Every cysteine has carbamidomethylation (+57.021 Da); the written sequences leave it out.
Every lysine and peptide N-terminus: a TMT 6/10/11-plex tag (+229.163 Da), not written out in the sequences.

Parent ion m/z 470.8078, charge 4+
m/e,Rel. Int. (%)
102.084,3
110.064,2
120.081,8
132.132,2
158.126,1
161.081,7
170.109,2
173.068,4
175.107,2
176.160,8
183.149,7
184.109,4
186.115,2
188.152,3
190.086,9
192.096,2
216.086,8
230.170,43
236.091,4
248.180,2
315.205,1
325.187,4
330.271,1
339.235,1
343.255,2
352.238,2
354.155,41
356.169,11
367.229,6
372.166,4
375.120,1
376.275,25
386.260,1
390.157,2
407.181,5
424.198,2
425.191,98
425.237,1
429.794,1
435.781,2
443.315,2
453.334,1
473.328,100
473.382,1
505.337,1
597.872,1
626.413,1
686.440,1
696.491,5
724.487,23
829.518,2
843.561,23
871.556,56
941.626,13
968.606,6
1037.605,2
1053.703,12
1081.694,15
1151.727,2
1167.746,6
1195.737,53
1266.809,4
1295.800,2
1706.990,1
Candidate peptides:
- HKFPINVLPK (almost certain, 99%)
Elemental formula: C82[13C]12H153N18[15N]3O18
Matched intensity: 58%
From protein: FRAS1-related extracellular matrix protein 1 (FREM1, Q5H8C1)
Residues whose order the peaks leave open: V7-L8
Annotation: 376.275 y(1) +K | 473.328 y(2) +P | 505.337 y(7)²⁺ | 367.229 b(1) +H | 724.487 b(2) +K | 871.556 b(3) +F | 968.606 b(4) +P | 1081.694 b(5) +I | 1195.737 b(6) +N | 339.235 a(1) | 696.491 a(2) | 843.561 a(3) | 1053.703 a(5) | 1167.746 a(6) | 325.187 internal-PIN | 120.081 imm F | 230.170 intact tag

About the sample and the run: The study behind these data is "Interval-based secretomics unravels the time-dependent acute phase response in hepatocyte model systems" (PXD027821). Sample organism: Homo sapiens. Experimental condition: material: secretome (cell culture supernatant). Digest: trypsin. For these measurements the instrument was Q Exactive.